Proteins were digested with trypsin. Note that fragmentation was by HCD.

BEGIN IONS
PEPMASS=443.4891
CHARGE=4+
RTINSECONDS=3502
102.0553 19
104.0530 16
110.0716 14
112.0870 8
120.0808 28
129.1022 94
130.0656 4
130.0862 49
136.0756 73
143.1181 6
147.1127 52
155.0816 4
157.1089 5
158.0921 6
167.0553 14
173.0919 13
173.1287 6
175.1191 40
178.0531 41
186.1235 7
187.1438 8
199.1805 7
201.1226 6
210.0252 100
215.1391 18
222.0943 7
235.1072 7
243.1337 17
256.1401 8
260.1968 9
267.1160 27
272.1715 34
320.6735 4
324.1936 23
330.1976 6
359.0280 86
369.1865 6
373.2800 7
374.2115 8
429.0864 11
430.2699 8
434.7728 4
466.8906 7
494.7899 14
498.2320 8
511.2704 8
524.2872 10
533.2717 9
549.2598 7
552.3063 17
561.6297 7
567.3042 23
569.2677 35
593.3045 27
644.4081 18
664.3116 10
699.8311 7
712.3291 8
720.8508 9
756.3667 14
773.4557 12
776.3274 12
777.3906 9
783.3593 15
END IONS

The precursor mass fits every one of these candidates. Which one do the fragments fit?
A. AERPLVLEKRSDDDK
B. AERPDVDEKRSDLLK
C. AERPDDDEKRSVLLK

Choice B, AERPDVDEKRSDLLK.

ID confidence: 0.99
Peaks accounted for: 147.1127 (y1) | 260.1968 (y2) | 373.2800 (y3) | 187.1438 (y3^2) | 430.2699 (y7^2) | 494.7899 (y8^2) | 330.1976 (y8^3) | 552.3063 (y9^2) | 524.2872 (y13^3) | 567.3042 (y14^3) | 569.2677 (b5) | 783.3593 (b7) | 699.8311 (b12^2) | 466.8906 (b12^3) | 756.3667 (b13^2) | 129.1022 (y1-H2O) | 130.0862 (y1-NH3) | 173.0919 (a2) | 369.1865 (internal RPD) | 498.2320 (internal ERPD) | 102.0553 (imm. E) | 112.0870 (imm. R-NH3)